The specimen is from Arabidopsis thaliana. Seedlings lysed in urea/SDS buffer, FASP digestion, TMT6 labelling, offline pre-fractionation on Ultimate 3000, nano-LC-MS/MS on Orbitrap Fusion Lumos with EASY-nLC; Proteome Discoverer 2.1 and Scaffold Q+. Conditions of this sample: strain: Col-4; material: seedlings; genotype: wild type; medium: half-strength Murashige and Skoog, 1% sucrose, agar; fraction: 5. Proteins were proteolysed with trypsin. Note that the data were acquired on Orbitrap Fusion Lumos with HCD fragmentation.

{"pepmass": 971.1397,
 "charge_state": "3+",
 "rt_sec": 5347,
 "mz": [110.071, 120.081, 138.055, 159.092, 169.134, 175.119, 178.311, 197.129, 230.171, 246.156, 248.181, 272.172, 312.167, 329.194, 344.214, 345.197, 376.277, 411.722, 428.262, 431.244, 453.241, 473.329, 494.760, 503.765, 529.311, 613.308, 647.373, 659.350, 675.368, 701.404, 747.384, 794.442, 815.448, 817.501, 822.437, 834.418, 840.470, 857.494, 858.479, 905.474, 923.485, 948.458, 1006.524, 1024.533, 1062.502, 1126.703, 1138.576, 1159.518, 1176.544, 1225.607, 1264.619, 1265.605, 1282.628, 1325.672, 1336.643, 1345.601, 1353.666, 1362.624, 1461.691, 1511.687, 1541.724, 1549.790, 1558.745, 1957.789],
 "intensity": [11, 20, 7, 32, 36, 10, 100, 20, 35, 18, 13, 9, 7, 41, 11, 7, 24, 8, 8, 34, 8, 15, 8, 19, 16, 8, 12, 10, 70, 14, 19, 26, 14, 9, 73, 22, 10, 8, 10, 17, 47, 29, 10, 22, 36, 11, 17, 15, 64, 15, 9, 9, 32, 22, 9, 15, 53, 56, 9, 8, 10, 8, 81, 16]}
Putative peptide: [+229.1629]-NSPFFTTNSGAPVWNNNSSMTVGPR (confidence 99%)
Modifications: a TMT 6/10/11-plex tag on the N-terminus
Precursor mass error: +1.7 ppm
Bonds covered: 22 of 24
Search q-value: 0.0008
Measured neutral mass: 2910.397 Da
Termini: one end was not made by the enzyme
Peak assignments: 120.081: F immonium, 159.092: W immonium, 169.134: int PV-CO, 175.119: y1, 197.129: int PV, 230.171: whole tag, 272.172: y2, 312.167: y3-NH3, 329.194: y3, 344.214: b1, 428.262: y4, 431.244: b2, 529.311: y5, 647.373: a4, 675.368: b4, 747.384: y7, 794.442: a5, 822.437: b5, 834.418: y8, 905.474: b6-H2O, 923.485: b6, 948.458: y9, 1006.524: b7-H2O, 1024.533: b7, 1062.502: y10, 1138.576: b8, 1159.518: y11-NH3, 1176.544: y11, 1225.607: b9, 1264.619: b10-H2O, 1265.605: b10-NH3, 1282.628: b10, 1325.672: a11, 1336.643: b11-NH3, 1345.601: y12-NH3, 1353.666: b11, 1362.624: y12, 1461.691: y13, 1541.724: y14-NH3, 1549.790: b13, 1558.745: y14